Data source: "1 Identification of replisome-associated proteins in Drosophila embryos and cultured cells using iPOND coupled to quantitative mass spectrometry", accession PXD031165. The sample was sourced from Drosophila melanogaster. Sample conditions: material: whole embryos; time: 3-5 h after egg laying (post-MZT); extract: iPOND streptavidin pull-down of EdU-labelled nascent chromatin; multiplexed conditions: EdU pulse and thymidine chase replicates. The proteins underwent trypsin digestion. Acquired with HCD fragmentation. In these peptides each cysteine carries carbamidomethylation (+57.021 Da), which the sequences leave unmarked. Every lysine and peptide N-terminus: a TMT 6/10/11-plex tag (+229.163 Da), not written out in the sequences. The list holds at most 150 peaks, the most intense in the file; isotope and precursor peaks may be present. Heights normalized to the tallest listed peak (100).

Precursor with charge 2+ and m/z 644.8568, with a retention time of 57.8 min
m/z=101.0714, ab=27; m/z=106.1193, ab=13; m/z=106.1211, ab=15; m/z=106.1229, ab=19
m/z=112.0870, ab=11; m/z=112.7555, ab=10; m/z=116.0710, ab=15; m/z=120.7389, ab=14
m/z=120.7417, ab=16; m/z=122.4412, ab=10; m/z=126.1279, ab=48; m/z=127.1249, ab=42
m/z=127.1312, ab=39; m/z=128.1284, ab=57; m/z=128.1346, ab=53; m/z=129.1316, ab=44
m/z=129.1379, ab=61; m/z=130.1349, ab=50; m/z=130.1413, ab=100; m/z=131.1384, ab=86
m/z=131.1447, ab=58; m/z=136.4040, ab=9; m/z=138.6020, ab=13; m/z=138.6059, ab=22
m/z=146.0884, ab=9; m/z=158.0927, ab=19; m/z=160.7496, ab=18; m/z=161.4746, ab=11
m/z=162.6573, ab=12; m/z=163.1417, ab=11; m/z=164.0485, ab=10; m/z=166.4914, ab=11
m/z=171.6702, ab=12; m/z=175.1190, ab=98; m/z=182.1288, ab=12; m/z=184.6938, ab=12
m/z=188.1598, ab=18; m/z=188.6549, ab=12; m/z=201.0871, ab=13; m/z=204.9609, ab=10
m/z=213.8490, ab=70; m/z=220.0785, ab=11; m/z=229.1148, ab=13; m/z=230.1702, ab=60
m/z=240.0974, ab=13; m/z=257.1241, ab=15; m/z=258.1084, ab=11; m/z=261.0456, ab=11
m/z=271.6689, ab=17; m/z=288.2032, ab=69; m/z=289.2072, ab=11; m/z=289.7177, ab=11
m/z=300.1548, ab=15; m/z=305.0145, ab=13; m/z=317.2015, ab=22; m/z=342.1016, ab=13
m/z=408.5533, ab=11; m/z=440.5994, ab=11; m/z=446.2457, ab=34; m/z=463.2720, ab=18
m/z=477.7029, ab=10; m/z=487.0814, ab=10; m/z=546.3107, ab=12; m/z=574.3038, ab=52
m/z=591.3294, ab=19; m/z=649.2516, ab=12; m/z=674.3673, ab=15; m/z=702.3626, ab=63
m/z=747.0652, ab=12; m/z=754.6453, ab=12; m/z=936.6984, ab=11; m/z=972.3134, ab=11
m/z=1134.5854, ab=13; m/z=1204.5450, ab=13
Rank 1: SEQQVAEIR
Conf.: very strong, 98%
Mods: only the fixed ones
Elemental formula: C51[13C]4H94N15[15N]O19
Monoisotopic mass: 1287.6986 Da
Intensity explained: 62%
Bond coverage: 6 of 8
Protein match: RNA helicase (mahe, Q9W3M7)
Position in protein: 212-220
Taxon: Drosophila melanogaster
Observed mass: 1287.699 Da
Matched peaks:
130.1413: reporter
175.1190: y1
131.1384: reporter
288.2032: y2
702.3626: b4
129.1379: reporter
230.1702: intact tag
131.1447: reporter
128.1284: reporter
128.1346: reporter
574.3038: b3
130.1349: reporter
126.1279: reporter
129.1316: reporter
127.1249: reporter
127.1312: reporter
446.2457: b2
101.0714: imm Q
317.2015: b1
158.0927: y1-NH3
674.3673: a4
300.1548: int. VAE
546.3107: a3
289.2072: y2 13C
112.0870: imm R-NH3